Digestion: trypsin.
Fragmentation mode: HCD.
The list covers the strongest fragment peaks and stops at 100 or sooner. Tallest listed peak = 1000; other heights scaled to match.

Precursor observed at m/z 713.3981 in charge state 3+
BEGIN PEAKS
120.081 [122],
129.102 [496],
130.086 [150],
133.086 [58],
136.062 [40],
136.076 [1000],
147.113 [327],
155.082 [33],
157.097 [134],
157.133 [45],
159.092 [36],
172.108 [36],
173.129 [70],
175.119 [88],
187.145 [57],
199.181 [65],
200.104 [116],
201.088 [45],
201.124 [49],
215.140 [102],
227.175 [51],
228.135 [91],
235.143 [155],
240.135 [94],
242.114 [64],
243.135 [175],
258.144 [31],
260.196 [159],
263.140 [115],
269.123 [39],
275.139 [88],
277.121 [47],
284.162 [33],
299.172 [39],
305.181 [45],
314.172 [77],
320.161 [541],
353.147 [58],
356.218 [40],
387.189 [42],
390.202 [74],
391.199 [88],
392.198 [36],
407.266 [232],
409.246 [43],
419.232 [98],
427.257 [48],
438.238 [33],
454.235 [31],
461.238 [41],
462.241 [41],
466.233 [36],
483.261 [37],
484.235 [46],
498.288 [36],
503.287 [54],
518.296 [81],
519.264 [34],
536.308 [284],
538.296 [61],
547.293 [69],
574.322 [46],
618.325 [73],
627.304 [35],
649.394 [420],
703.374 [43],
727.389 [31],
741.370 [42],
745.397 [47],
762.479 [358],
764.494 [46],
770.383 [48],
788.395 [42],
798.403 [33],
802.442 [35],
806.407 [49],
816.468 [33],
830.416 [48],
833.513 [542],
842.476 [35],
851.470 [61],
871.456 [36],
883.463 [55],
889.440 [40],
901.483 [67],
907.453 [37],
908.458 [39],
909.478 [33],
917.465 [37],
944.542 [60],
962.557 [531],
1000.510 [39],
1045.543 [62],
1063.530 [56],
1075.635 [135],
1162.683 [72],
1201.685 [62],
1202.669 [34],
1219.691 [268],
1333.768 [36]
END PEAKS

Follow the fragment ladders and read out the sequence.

Since the precursor at m/z 713.3981 has charge 3+, its neutral mass is 2137.172 Da.

The y ions, taken from the C-terminus, build up from water plus a proton (19.018):
y1 147.113: +128.095 = K
y2 260.196: +113.083 = L/I
y3 407.266: +147.070 = F
y4 536.308: +129.042 = E
y5 649.394: +113.086 = L/I
y6 762.479: +113.085 = L/I
y7 833.513: +71.034 = A
y8 962.557: +129.044 = E
y9 1075.635: +113.078 = L/I
y10 1162.683: +87.048 = S
y11 1219.691: +57.008 = G
Gap from the last y ion to MH+: 918.49 = an unread stretch

b ladder, starting at 1.007 for a proton, read from the N-terminus:
b 157.097: +156.090 = a gap (could be R, or G + V, in either order)
b 320.161: +163.064 = Y
b 419.232: +99.071 = V
b 547.293: +128.061 = Q
b 618.325: +71.032 = A
b 806.407: +188.082 = a gap (could be S + T, in either order)
b 1063.530: +257.123 = a gap (could be A + W, or E + K, in either order)

b 806.407 plus y 1219.691 differs from the neutral mass plus two protons by 113.09 = L/I

What the steps support is <gap 156.090>YVQA<gap 188.082>LGSLEALLEFLK; they leave the rest open. Read L as L or I.

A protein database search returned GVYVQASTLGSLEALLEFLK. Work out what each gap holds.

156.090 = GV (calculated 156.090)
188.082 = ST (calculated 188.080)
Calculated mass 2137.167 Da; observed 2137.172 Da.

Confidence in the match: 99%
Fragment ions: 147.113 is y1, 260.196 is y2, 407.266 is y3, 536.308 is y4, 649.394 is y5, 762.479 is y6, 833.513 is y7, 962.557 is y8, 1075.635 is y9, 1162.683 is y10, 1219.691 is y11, 157.097 is b2, 320.161 is b3, 419.232 is b4, 547.293 is b5, 618.325 is b6, 806.407 is b8, 1063.530 is b11, 130.086 is y1-NH3, 518.296 is y4-H2O, 944.542 is y8-H2O, 1201.685 is y11-H2O, 1202.669 is y11-NH3, 851.470 is y16-H2O^2, 788.395 is b8-H2O, 901.483 is b9-H2O, 1045.543 is b11-H2O, 129.102 is a2, 172.108 is internal QA-CO, 173.129 is internal SL-CO, 187.145 is internal TL-CO, 199.181 is internal LL-CO, 200.104 is internal QA, 201.088 is internal EA, 201.124 is internal SL, 215.140 is internal TL, 227.175 is internal LL, 228.135 is internal VQ, 235.143 is internal VY-CO, 240.135 is internal LGS-H2O, 243.135 is internal LE, 258.144 is internal LGS, 263.140 is internal VY, 277.121 is internal EF, 299.172 is internal VQA, 314.172 is internal LEA, 356.218 is internal LLE, 387.189 is internal GSLE, 390.202 is internal LEF, 391.199 is internal YVQ, 427.257 is internal LEAL, 503.287 is internal LLEF, 120.081 is immonium F, 136.076 is immonium Y